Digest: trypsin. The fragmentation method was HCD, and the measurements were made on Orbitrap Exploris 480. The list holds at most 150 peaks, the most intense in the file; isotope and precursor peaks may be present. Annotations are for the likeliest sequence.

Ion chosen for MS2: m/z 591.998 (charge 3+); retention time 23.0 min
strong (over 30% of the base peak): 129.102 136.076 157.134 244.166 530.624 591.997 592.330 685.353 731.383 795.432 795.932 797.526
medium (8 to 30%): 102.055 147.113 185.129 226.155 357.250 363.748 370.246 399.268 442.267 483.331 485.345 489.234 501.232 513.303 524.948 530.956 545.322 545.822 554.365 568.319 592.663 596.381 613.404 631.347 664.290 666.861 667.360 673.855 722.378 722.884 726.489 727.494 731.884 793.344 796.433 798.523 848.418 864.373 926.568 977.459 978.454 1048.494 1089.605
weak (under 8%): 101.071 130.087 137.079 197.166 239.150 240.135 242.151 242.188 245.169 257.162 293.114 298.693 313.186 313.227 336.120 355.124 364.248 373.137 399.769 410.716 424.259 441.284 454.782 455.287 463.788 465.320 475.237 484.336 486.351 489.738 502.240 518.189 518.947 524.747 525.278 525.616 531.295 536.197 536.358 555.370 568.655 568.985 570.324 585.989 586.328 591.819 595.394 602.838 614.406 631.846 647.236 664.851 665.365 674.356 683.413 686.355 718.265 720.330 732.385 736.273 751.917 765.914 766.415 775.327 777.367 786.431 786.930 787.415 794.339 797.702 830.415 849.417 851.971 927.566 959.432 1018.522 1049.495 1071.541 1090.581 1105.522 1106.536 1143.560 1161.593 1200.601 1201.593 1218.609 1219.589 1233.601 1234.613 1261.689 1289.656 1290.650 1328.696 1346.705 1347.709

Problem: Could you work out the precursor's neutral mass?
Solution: Multiplying (m/z − 1.00728) by 3 gives a neutral mass of 1772.972 Da.

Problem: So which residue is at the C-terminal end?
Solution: Lysine, i.e. K.

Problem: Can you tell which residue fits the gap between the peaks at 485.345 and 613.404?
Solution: Gap 128.059: glutamine (Q), residue mass 128.059.

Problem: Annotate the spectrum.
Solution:
ion	m/z
y1 +K	147.113
y2 +P	244.166
y3 +L	357.250
y4 +K	485.345
y5 +Q	613.404
y6 +L	726.489
y6++	363.748
y7 +A	797.526
y7++	399.268
y8 +E	926.568
y8++	463.788
y9++ +Y	545.322
y10++ +D	602.838
y11 +G	1261.689
y11++	631.347
y12++ +A	666.861
y13++ +E	731.383
y14++ +K	795.432
y14+++	530.624
y15++ +L	851.971
y15+++	568.319
b2 +AL	185.129
b3 +K	313.227
b4 +E	442.267
b5 +A	513.303
b6 +G	570.324
b7 +D	685.353
b8 +Y	848.418
b9 +E	977.459
b9++	489.234
b10 +A	1048.494
b10++	524.747
b11 +L	1161.593
b12 +Q	1289.656
b14++ +KL	765.914
y1-H2O	129.102
y1-NH3	130.087
y2-H2O	226.155
y5-NH3	596.381
y5-NH3++	298.693
y8-H2O++	454.782
y13-H2O++	722.378
y14-H2O++	786.431
b4-H2O	424.259
b8-H2O	830.415
b11-H2O	1143.560
a2	157.134
p-H2O+++	585.989
p-NH3+++	586.328
p+++	591.997
internal-LQ	242.151
internal-LK	242.188
internal-QK	257.162
internal-YE	293.114
internal-ALQ	313.186
internal-GDY	336.120
internal-LQK	370.246
internal-EAGD	373.137
internal-ALQK	441.284
internal-LQKL	483.331
imm Q	101.071
imm E	102.055
imm Y	136.076
imm Y isotope	137.079
y2 isotope	245.169
y6++ isotope	364.248
y7++ isotope	399.769
y8-H2O++ isotope	455.287
internal-LQKL isotope	484.336
y4 isotope	486.351
b9++ isotope	489.738
y14+++ isotope	530.956
y14+++ 2nd isotope	531.295
y9++ isotope	545.822
y15+++ isotope	568.655
y15+++ 2nd isotope	568.985
p+++ isotope	592.330
p+++ 2nd isotope	592.663
y5 isotope	614.406
y11++ isotope	631.846
y12++ isotope	667.360
b7 isotope	686.355
y13-H2O++ isotope	722.884
y6 isotope	727.494
y13++ isotope	731.884
y13++ 2nd isotope	732.385
b14++ isotope	766.415
y14-H2O++ isotope	786.930
y14++ isotope	795.932
y14++ 2nd isotope	796.433
y7 isotope	798.523
b8 isotope	849.417
y8 isotope	927.566
b9 isotope	978.454
b10 isotope	1049.495
b12 isotope	1290.650

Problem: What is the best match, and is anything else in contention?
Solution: ALKEAGDYEALQKLPK, 0.99